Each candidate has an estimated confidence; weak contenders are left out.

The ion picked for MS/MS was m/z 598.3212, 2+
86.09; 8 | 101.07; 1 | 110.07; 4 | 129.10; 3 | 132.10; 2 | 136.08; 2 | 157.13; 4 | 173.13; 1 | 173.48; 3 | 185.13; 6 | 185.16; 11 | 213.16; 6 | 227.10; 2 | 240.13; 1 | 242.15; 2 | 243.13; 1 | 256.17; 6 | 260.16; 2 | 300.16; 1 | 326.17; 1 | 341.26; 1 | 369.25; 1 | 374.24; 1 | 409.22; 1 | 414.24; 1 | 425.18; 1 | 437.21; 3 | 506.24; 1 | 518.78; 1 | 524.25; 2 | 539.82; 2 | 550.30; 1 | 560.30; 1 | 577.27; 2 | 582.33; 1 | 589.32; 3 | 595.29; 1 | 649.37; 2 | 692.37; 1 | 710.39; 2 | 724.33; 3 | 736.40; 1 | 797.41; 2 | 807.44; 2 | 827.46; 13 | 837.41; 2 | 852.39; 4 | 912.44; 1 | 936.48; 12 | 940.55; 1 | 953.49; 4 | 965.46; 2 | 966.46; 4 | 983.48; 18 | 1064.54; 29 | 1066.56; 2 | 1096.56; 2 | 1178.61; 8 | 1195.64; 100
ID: VLADLHSAEQL
Estimated confidence: confident
Other possibilities: none
Modified residues: none; Chemical formula: C52H86N14O18; Calculated mass: 1194.6245 Da; Error: +2.8 ppm; Matched intensity: 72%; Bonds covered: 9 of 10; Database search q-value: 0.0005; Species: Homo sapiens
Annotated peaks:
| m/z | ion |
|---|---|
| 86.09 | Imm-L/I |
| 101.07 | Imm-Q |
| 110.07 | Imm-H |
| 132.10 | y1 |
| 185.16 | a2 |
| 213.16 | b2 |
| 242.15 | y2-H2O |
| 243.13 | y2-NH3 |
| 260.16 | y2 |
| 300.16 | int(LAD) |
| 409.22 | int(LHSA) |
| 425.18 | int(HSAE) |
| 437.21 | int(ADLH) |
| 589.32 | precursor-H2O²⁺ |
| 649.37 | b6 |
| 736.40 | b7 |
| 797.41 | y7 |
| 807.44 | b8 |
| 912.44 | y8 |
| 936.48 | b9 |
| 965.46 | y9-H2O |
| 966.46 | y9-NH3 |
| 983.48 | y9 |
| 1064.54 | b10 |
| 1096.56 | y10 |
| 1195.64 | precursor |

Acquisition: Species sampled: Homo sapiens. Recorded for this sample: run type: fraction series; strain: SK-N-MC expressing HLA-A*02:01; material: cells; health: Ewing sarcoma; treatment: untreated; extract: HLA class I peptides (bb7.2 immunoprecipitation); fraction: 9. These peptides were analyzed without prior protease digestion. MS used: Orbitrap Fusion.